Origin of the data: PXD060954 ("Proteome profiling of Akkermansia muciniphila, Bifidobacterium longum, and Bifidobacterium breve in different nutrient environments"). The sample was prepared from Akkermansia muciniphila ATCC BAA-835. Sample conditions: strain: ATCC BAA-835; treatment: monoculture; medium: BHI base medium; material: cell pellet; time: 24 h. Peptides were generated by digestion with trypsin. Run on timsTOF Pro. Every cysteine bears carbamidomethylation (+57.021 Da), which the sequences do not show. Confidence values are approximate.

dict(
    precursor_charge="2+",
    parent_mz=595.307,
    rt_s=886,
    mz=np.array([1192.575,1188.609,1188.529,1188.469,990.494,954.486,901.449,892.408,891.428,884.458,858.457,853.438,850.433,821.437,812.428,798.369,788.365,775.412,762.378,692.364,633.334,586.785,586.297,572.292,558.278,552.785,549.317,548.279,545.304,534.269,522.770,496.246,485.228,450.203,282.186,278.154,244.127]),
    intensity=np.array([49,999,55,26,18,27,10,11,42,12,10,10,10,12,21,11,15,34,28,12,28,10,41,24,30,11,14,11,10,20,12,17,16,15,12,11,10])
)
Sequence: (pyro)-QFRPEFLNR 90%
Molecular formula: C55H80N16O14; Matched intensity: 7%; Bond coverage: 4 of 8; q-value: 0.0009; Protein's organism: Akkermansia muciniphila; Observed mass: 1188.599 Da
Assigned peaks: 549.317 y4, 586.297 p-H2O++, 586.785 p-NH3++, 775.412 y6, 788.365 b6, 901.449 b7